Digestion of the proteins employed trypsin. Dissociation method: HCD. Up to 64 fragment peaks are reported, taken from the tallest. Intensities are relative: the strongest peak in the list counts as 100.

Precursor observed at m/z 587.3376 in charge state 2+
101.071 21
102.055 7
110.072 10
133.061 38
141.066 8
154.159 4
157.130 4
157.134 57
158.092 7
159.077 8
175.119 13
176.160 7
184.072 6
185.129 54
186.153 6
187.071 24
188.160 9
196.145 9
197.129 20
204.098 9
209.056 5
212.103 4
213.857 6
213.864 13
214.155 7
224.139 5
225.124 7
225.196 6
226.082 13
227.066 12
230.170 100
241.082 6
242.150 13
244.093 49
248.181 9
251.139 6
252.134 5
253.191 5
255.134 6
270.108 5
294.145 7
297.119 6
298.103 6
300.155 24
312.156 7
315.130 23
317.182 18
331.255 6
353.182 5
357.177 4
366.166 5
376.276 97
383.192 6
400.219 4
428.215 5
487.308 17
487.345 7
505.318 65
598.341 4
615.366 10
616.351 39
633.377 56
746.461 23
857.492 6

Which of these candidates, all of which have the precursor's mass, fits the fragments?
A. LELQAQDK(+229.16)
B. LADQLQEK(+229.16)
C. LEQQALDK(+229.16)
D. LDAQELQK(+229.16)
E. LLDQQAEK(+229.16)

B

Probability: 0.99
Peak identities:
m/z 230.170: tag ion
m/z 376.276: y1
m/z 505.318: y2
m/z 157.134: a2
m/z 633.377: y3
m/z 185.129: b2
m/z 244.093: DQ internal
m/z 616.351: y3-17
m/z 300.155: b3
m/z 187.071: AD internal
m/z 746.461: y4
m/z 315.130: ADQ internal
m/z 101.071: Q immonium
m/z 487.308: y2-18
m/z 242.150: QL internal
m/z 615.366: y3-18
m/z 159.077: AD-28 internal
m/z 214.155: QL-28 internal
m/z 102.055: E immonium
m/z 857.492: y5-17
m/z 428.215: b4
m/z 357.177: DQL internal
m/z 400.219: a4